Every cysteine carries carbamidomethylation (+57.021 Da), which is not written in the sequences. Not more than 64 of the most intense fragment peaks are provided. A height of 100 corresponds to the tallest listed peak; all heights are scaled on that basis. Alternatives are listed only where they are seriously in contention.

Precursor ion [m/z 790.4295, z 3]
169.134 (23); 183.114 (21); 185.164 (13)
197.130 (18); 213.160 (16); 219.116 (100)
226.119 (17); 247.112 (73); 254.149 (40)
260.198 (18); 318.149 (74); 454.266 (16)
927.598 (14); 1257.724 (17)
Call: M(+15.99)VAPVLDEIQSENPEKITVLK
Assignment confidence: 90%
PTMs: oxidation on M1 | Molecular formula: C104H177N25O35S | Theoretical neutral mass: 2368.2560 Da | Explained intensity: 93% | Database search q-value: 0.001 | Stretches of unproven order: M1-V2, P4-Q10, S11-N13, P14-V19, L20-K21
Peaks accounted for:
169.134 (23) PV-CO internal; 183.114 (21) b2-CH4SO; 185.164 (13) VL-CO internal
197.130 (18) PV internal; 213.160 (16) VL internal; 219.116 (100) a2
226.119 (17) unknown; 247.112 (73) b2; 254.149 (40) b3-CH4SO
260.198 (18) y2; 318.149 (74) b3; 454.266 (16) unknown
927.598 (14) y8; 1257.724 (17) y11

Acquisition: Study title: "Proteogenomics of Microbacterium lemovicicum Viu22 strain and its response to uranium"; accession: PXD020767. The analysed material came from Microbacterium sp. LEw-1055. Recorded for this sample: strain: Viu22. The sample was digested using trypsin. The mass spectrometer used for acquisition was Q Exactive HF.